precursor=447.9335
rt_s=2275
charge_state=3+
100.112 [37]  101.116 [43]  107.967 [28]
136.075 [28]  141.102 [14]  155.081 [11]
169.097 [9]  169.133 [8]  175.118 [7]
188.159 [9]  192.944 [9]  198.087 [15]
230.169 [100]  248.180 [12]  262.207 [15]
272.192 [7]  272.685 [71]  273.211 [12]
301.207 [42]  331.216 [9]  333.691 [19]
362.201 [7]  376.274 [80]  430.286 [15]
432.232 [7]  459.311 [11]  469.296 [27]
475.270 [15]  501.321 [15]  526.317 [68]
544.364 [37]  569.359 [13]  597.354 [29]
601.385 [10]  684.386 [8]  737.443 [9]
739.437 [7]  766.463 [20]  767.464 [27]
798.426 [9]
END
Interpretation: [TMT6plex]-APAGASGGPAK[TMT6plex]
Est. probability: 99%
Elemental formula: C53[13C]8H102N14[15N]2O17; Theoretical neutral mass: 1340.7818 Da; Error: -2.3 ppm; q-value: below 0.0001; Source protein: Nucleolar protein 14 (Nop14, Q8R3N1); Neutral mass: 1340.779 Da; Order taken from the database: P2-A3, P9-A10
Ions assigned:
ion	m/z
tag ion	230.169
y1	376.274
y3++	272.685
b4	526.317
b1	301.207
y3	544.364
b5	597.354
b3	469.296
y2-NH3	430.286
internal PA-CO	141.102
a5	569.359
a1	273.211
internal GP	155.081
y4	601.385
b8	798.426
internal PA	169.097
b6	684.386

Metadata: The sample material stems from Mus musculus. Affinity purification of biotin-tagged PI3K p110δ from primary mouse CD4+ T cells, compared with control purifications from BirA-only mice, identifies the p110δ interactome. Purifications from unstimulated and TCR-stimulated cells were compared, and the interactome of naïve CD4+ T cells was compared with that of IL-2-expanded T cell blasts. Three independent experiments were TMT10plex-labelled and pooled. Recorded for this sample: material: CD4+ T cell blasts; extract: streptavidin affinity purification; mixed: p110δ-AviTag vs control pull-down, unstimulated vs TCR-stimulated. Protein cleavage by trypsin. Instrument used: Q Exactive Plus. Fragmentation used: HCD.